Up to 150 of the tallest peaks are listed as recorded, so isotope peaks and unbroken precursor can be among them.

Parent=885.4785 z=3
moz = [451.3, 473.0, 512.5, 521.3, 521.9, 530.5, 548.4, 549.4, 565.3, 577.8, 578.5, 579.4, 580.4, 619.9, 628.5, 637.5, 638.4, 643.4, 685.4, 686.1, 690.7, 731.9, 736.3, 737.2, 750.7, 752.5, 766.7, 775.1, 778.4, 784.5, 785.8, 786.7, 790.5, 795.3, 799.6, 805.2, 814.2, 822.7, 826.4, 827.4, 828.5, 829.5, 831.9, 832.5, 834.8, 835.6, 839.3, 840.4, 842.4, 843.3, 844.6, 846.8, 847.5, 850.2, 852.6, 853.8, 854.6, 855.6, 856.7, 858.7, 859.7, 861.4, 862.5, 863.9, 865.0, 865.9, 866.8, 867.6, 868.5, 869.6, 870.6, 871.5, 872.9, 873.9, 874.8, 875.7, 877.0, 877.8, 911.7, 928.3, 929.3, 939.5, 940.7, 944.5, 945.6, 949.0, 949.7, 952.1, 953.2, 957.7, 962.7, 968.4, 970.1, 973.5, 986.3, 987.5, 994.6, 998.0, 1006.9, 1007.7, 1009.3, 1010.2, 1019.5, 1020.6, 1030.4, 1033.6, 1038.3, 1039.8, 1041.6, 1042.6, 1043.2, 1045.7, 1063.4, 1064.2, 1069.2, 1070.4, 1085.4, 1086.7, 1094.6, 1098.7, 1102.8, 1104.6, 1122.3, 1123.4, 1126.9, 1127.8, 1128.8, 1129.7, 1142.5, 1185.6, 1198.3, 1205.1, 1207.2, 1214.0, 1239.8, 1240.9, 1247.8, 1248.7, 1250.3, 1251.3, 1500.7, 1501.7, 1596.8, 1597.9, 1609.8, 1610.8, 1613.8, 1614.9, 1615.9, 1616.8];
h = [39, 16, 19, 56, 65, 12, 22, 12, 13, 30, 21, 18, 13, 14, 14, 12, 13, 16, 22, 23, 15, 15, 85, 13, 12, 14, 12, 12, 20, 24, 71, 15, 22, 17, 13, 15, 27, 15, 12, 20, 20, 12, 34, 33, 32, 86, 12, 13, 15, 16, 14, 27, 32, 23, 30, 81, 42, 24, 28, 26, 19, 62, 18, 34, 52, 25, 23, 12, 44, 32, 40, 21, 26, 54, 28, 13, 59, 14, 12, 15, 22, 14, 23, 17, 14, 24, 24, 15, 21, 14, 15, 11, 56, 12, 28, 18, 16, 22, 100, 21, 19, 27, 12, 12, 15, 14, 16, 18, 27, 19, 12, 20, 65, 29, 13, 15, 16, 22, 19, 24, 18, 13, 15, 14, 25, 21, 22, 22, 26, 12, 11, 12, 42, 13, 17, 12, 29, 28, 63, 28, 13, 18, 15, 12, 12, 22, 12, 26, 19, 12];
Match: IEESAIDEVVVTNTIPHEVQK[TMTpro] (firm, 99%)
Calculated mass: 2653.4135 Da
Precursor mass error: +0.1 ppm
Share of listed intensity explained: 18%
Bonds covered: 11 of 20
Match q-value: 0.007
From protein: Phosphoribosyl pyrophosphate synthase-associated protein 2 (PRPSAP2, O60256)
Labelled peaks:
| m/z | ion |
|---|---|
| 451.3 | y1 |
| 521.3 | y6^2 |
| 643.4 | b6 or b12^2 |
| 736.3 | y10^2 |
| 785.8 | y11^2 |
| 834.8 | y12^2 |
| 944.5 | y5 |
| 949.0 | y14^2 |
| 1006.9 | y15^2 |
| 1041.6 | y6 |
| 1042.6 | y6 iso1 |
| 1063.4 | y16^2 |
| 1085.4 | b10 |
| 1098.7 | y17^2 |
| 1102.8 | b20^2 |
| 1500.7 | b14 |
| 1613.8 | b15 |

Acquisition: Source species: Homo sapiens. Cleaved with trypsin. Run on Orbitrap Fusion Lumos, fragmented with CID. The fragment scans are low resolution (about ±0.5 m/z).